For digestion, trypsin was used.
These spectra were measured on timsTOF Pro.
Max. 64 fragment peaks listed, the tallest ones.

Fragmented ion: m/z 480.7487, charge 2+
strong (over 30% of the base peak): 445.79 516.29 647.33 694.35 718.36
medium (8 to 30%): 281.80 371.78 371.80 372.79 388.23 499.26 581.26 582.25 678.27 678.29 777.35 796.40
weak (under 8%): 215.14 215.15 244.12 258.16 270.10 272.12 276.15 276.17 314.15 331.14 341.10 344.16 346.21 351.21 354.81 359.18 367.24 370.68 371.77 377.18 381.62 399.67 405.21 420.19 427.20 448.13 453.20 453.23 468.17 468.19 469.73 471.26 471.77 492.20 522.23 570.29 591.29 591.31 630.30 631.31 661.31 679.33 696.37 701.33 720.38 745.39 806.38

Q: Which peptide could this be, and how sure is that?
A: ELAMQVNR [very high]

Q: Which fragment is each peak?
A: 388.23 is y3 +VNR, 516.29 is y4 +Q, 647.33 is y5 +M, 718.36 is y6 +A, 499.26 is y4-NH3, 630.30 is y5-NH3, 701.33 is y6-NH3, 427.20 is b4-H2O, 215.14 is a2, 331.14 is int AMQ